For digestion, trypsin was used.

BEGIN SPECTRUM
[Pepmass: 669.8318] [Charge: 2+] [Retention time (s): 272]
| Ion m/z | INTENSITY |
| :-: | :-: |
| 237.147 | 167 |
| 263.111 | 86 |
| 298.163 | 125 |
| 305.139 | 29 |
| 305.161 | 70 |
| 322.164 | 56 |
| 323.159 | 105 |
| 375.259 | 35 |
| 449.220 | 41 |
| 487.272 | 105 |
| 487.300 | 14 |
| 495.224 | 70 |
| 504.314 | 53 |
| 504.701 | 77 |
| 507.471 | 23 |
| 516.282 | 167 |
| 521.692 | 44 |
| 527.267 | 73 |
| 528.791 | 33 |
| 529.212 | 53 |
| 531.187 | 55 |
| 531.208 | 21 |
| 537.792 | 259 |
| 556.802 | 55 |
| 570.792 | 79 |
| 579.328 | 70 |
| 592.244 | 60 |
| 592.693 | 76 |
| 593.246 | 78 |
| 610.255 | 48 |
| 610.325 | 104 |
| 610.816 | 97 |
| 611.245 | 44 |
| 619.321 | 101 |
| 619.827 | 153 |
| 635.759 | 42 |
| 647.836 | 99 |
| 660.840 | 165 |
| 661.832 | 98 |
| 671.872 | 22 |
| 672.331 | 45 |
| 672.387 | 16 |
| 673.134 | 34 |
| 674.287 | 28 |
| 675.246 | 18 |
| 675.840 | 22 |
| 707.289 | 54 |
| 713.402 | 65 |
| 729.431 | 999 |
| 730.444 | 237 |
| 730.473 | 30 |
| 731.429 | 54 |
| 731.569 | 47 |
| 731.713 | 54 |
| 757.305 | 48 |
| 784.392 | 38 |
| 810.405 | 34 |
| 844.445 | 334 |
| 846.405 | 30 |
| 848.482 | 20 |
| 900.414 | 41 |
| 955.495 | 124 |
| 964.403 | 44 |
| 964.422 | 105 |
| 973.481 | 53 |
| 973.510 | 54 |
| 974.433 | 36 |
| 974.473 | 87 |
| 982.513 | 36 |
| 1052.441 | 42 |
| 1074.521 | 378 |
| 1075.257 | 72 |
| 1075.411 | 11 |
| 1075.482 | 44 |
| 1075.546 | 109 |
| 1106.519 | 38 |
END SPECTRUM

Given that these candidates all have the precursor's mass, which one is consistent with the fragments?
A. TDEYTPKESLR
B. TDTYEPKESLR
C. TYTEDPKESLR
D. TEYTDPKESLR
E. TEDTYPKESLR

It's C: TYTEDPKESLR. Matched b and y fragment ions: 3 for A, 3 for B, 6 for C, 4 for D and 3 for E.

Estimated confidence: 99%
Ion assignments:
729.431 y6
844.445 y7
973.481 y8
1074.521 y9
707.289 b6
964.422 b8
955.495 y8-18